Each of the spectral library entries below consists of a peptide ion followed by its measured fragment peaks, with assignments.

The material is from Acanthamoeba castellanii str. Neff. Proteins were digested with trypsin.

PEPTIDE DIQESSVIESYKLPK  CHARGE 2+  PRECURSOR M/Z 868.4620
101.071/0.18(imm(Q)) 110.072/0.06
120.081/0.04 123.989/0.04
129.102/0.21(y1-H2O+) 130.087/0.04(y1-NH3+)
134.993/0.06 136.076/0.12(imm(Y))
143.118/0.04 147.113/0.10(y1+)
148.061/0.07 171.113/0.05
175.119/0.14 176.020/0.05
178.053/0.25 183.149/0.08(internal-LP-CO)
199.145/0.04 201.123/0.36(a2+)
210.025/1.00 211.109/0.03(b2-H2O+)
211.144/0.04(internal-LP) 212.022/0.08
212.042/0.03 215.140/0.03
219.097/0.11 226.156/0.04(y2-H2O+)
229.118/0.22(b2+) 238.020/0.05
241.083/0.05 241.998/0.07
244.166/0.39(y2+) 246.144/0.05
258.109/0.21(internal-QE) 260.107/0.05
303.179/0.04 326.136/0.04
340.189/0.04 357.178/0.21(b3+)
357.248/0.11(y3+) 360.123/0.05
389.149/0.07 397.210/0.05
399.189/0.03 425.204/0.11
485.348/0.05(y4+) 486.218/0.14(b4+)
508.241/0.05(internal-ESYK) 516.259/0.03
544.245/0.05 603.313/0.04
615.247/0.03 621.323/0.09
624.252/0.07 642.273/0.06(b6-H2O+)
648.407/0.04(y5+) 653.256/0.05
689.279/0.05 734.406/0.11
735.440/0.17(y6+) 736.889/0.04
741.344/0.10(b7-H2O+) 745.897/0.06(y13-NH3++)
775.277/0.11 813.917/0.06
833.476/0.04 850.435/0.04
851.406/0.04 859.945/0.04(prec-NH3++)
864.485/0.24(y7+) 872.446/0.04(b8+)
919.449/0.04 920.507/0.07
950.487/0.05 977.568/0.36(y8+)
983.502/0.04 1007.544/0.12
1014.480/0.06 1047.538/0.04
1048.514/0.05 1076.645/0.11(y9+)
1077.631/0.05 1090.559/0.06
1091.078/0.04 1124.386/0.06
1134.394/0.09 1136.580/0.08
1152.386/0.11 1163.665/0.27(y10+)
1205.423/0.23 1250.704/0.43(y11+)
1318.504/0.04 1379.749/0.19(y12+)
1489.783/0.28(y13-H2O+) 1491.582/0.05
1492.740/0.06(b13+) 1507.793/0.23(y13+)
1723.883/0.18 1736.903/0.36
1866.984/0.13 2067.070/0.15
P(correct): 0.99